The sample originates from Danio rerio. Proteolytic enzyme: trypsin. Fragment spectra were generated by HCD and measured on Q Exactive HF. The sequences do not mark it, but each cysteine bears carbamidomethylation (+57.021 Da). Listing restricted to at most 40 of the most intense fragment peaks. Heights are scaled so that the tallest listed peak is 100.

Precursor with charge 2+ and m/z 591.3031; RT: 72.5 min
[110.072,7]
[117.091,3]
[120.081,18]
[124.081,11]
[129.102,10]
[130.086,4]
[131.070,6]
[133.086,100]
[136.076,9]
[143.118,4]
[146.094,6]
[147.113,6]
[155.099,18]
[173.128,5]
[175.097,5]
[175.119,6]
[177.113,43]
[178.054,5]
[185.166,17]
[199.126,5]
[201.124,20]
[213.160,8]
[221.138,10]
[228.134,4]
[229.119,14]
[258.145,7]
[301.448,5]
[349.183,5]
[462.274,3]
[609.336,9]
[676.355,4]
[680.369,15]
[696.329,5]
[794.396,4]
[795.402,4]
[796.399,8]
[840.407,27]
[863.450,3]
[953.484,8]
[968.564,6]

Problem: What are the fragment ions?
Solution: {"120.081": "imm. F", "175.119": "y1", "201.124": "a2", "229.119": "b2", "349.183": "y3", "462.274": "y4", "609.336": "y5", "680.369": "y6", "840.407": "y7", "953.484": "y8"}

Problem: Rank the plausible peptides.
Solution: DLICAFLSSR
Est. probability: 99%

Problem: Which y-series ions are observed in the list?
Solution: y1, y3, y4, y5, y6, y7 and y8.

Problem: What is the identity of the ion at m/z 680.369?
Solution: At m/z 680.369: y6, corresponding to the last 6 residues (AFLSSR), charge 1+.